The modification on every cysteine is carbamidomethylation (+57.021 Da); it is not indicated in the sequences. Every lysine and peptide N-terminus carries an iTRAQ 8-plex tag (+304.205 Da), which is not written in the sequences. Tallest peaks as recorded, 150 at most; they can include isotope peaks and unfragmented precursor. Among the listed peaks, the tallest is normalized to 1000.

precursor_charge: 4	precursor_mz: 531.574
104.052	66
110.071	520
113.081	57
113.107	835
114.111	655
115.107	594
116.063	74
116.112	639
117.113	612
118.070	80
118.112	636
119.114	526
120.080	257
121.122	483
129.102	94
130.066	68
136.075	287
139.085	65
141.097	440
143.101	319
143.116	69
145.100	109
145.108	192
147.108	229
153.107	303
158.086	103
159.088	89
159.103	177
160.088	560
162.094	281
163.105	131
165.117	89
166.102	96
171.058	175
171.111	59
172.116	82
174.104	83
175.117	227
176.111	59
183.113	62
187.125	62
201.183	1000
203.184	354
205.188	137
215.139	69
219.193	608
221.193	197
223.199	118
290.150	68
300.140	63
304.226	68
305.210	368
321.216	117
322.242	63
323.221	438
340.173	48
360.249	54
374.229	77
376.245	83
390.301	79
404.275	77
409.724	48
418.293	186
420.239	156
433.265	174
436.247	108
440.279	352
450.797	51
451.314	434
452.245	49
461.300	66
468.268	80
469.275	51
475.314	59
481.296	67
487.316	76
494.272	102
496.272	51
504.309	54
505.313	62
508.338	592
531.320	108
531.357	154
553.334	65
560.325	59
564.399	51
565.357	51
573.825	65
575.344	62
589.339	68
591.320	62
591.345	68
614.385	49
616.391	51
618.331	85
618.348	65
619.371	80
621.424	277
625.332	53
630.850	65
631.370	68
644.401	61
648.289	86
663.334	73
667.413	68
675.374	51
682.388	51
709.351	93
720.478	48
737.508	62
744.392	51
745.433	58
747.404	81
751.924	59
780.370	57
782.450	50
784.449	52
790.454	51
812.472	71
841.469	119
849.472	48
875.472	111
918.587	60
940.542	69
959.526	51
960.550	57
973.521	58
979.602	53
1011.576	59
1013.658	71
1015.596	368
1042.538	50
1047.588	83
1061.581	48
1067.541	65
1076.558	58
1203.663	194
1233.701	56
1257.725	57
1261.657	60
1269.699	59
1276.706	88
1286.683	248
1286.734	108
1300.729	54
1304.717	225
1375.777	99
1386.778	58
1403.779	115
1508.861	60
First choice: YKDMGTVVLGK
Est. probability: 0.99
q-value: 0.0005 | Order not shown by the fragments: none
Fragment matches:
104.052 → Imm-M
113.107 → tag reporter
114.111 → tag reporter
115.107 → tag reporter
116.112 → tag reporter
117.113 → tag reporter
118.112 → tag reporter
119.114 → tag reporter
121.122 → tag reporter
136.075 → Imm-Y
305.210 → cleaved tag
440.279 → a1
450.797 → b2^2+
451.314 → y1
468.268 → b1
469.275 → b1 13C
508.338 → y2
573.825 → b4^2+
621.424 → y3
720.478 → y4
751.924 → b8^2+
1015.596 → b3
1203.663 → b5
1286.683 → b6-18
1304.717 → b6
1375.777 → a7
1386.778 → b7-17
1403.779 → b7

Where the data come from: Sample: Mus musculus. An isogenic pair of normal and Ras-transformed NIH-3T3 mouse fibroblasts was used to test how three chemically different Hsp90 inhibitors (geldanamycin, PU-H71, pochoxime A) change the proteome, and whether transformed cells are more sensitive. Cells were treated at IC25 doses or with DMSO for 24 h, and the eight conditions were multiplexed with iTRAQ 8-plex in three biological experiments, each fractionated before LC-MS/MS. Recorded for this sample: material: cultured fibroblast cells; time: 24 h treatment; medium: DMEM with 10% fetal bovine serum; mixed in run: normal NIH-3T3 and Ras-transformed NIH-3T3 cells treated with vehicle (DMSO), geldanamycin, PU-H71 or pochoxime A. The enzyme used for digestion was trypsin. The mass spectrometer used for acquisition was TripleTOF 5600.